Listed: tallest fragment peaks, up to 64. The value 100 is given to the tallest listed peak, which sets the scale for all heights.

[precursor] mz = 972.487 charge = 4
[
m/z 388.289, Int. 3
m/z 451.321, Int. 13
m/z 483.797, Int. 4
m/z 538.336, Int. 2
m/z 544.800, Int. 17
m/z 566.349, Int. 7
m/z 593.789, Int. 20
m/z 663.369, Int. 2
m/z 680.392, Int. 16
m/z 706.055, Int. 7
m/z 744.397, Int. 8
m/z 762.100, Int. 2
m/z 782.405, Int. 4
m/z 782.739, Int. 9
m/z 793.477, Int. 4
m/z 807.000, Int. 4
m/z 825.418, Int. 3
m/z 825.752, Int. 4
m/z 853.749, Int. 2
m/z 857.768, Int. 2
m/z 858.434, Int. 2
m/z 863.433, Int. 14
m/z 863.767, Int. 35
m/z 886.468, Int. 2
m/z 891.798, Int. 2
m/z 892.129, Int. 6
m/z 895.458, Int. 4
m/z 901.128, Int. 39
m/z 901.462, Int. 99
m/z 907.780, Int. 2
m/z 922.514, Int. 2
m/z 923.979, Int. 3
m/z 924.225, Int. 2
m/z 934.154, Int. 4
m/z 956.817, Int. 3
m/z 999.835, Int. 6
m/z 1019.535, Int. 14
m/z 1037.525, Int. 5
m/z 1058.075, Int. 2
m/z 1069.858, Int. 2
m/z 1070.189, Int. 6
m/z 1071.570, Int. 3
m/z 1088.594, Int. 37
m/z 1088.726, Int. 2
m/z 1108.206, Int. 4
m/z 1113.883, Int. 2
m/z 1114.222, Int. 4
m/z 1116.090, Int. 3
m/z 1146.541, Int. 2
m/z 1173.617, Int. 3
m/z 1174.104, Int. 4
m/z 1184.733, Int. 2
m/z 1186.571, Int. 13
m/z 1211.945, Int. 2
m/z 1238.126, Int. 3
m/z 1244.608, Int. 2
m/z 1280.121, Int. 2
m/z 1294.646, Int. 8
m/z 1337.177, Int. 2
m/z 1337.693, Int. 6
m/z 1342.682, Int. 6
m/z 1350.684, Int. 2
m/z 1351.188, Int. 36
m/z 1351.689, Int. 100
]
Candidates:
#1 (tmtpro)-K(tmtpro)NDK(tmtpro)VDEEEDDDENIPS(ph)ELNDK(tmtpro) (confidence 99%)
Elemental formula: C136[13C]28H265N32[15N]8O64P
Theoretical neutral mass: 3885.9151 Da
Explained intensity: 80%
Cleavages seen: 12 of 21
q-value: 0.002
Protein: N-alpha-acetyltransferase 15, NatA auxiliary subunit, putative (PF3D7_1244100, Q8I4Y9)
Location: 672-693
Species: Plasmodium falciparum
Identified fragments: 451.321 (y1) | 483.797 (b3++) | 538.336 (b6+++) | 544.800 (y7-H3PO4++) | 566.349 (y2) | 593.789 (y7++) | 663.369 (y3-NH3) | 680.392 (y3) | 782.405 (b12+++) | 782.739 (b12+++ isotope) | 793.477 (y4) | 807.000 (b6++) | 825.418 (b13+++) | 825.752 (b13+++ isotope) | 863.433 (b14+++) | 863.767 (b14+++ isotope) | 901.128 (b15+++) | 901.462 (b15+++ isotope) | 922.514 (y5) | 1058.075 (b10++) | 1069.858 (b19+++) | 1070.189 (b19+++ isotope) | 1088.594 (y7-H3PO4) | 1186.571 (y7) | 1294.646 (b14++) | 1342.682 (b15-NH3++) | 1351.188 (b15++) | 1351.689 (b15++ isotope)

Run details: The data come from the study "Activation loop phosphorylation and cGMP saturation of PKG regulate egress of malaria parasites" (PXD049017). Sampled organism(s): Plasmodium falciparum 3D7. Saponin-lysed schizonts, urea extraction, LysC/trypsin digestion, TMTpro 18-plex labelling, SMOAC (TiO2 and Fe-NTA) phosphopeptide enrichment, high-pH reversed-phase fractionation; nanoLC on 50 cm EASY-Spray column, Orbitrap DDA with HCD MS2 and SPS MS3. The sample: strain: 3D7; material: schizonts; treatment: compound 2 for 2 h then washout for 15 min; extract: phosphopeptides (SMOAC TiO2 and Fe-NTA), high pH reversed-phase fraction; tmt mix: PKG-GFP control, pkg T695A and pkg T695E lines (rapamycin treated), 3 biological x 2 technical replicates; fraction: 4. Digestion of the proteins employed trypsin. Instrument and fragmentation method: Orbitrap Eclipse, CID.